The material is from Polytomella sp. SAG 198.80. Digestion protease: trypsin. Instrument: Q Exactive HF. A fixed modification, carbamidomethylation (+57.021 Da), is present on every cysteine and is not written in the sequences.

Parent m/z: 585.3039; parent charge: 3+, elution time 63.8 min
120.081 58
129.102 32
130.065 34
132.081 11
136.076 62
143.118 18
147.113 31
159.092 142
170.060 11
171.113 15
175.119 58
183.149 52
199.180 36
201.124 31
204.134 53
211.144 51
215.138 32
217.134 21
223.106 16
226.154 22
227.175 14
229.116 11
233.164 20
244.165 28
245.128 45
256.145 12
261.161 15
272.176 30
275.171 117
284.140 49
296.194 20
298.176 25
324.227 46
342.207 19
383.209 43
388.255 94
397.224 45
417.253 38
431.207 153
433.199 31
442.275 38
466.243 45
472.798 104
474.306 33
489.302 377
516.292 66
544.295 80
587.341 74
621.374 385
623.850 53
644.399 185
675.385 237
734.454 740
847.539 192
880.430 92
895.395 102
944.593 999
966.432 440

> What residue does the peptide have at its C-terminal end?
Lysine, K.

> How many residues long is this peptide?
Residue count: 15.

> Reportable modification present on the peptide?
None to report.

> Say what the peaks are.
y1 (147.113); y2 (204.134); y3 (275.171); y4 (388.255); y5 (489.302); y6 (675.385); b2 (245.128); b3 (431.207); b4 (544.295); b8 (966.432); y1-H2O (129.102); a2 (217.134); int. PWI (397.224); F immonium (120.081); Y immonium (136.076); W immonium (159.092)

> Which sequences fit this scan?
1. FPWISYGDLWTLAGK 99%

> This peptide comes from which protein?
Cytochrome c peroxidase, mitochondrial (PPAR00522_LOCUS15961, A0A7S0V7B4, Polytomella parva), residues 186 to 200.

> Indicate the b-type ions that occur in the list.
b2, b3, b4 and b8.